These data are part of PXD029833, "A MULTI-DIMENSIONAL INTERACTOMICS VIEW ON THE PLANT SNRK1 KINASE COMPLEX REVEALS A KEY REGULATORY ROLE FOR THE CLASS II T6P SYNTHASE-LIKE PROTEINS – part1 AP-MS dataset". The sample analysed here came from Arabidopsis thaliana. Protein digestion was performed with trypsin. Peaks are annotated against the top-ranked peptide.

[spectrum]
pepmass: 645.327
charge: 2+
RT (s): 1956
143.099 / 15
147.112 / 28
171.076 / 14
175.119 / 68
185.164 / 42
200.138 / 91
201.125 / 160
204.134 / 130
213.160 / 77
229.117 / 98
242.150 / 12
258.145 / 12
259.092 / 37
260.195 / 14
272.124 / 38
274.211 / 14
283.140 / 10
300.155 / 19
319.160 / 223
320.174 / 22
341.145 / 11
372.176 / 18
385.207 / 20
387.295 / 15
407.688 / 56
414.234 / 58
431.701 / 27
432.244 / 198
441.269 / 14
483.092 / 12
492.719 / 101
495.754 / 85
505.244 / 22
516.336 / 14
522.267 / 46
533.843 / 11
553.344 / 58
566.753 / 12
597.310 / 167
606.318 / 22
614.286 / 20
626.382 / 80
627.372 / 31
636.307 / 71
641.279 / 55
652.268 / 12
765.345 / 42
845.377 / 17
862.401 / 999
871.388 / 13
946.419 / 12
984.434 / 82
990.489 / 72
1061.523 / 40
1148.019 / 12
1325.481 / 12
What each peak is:
m/z 862.40: y(7)
m/z 319.16: b(6)-NH3^2
m/z 201.13: a(2)
m/z 229.12: b(2)
m/z 200.14: internal AK
m/z 495.75: y(8)^2
m/z 990.49: y(8)
m/z 636.31: y(5)
m/z 175.12: y(1)
m/z 522.27: y(4)
m/z 765.35: y(6)
m/z 1061.52: y(9)
m/z 431.70: y(7)^2
m/z 505.24: y(4)-NH3
m/z 300.16: b(3)
m/z 845.38: y(7)-NH3
m/z 341.15: internal PEN
ID: DLAKPENPYSR [99%]
Mods: none
Protein: Protein OXIDATIVE STRESS 3 LIKE 1 (O3L1, Q9C593)
Protein positions: 121-131
Species: Arabidopsis thaliana
Stretches of unproven order: D1-L2, P8-S10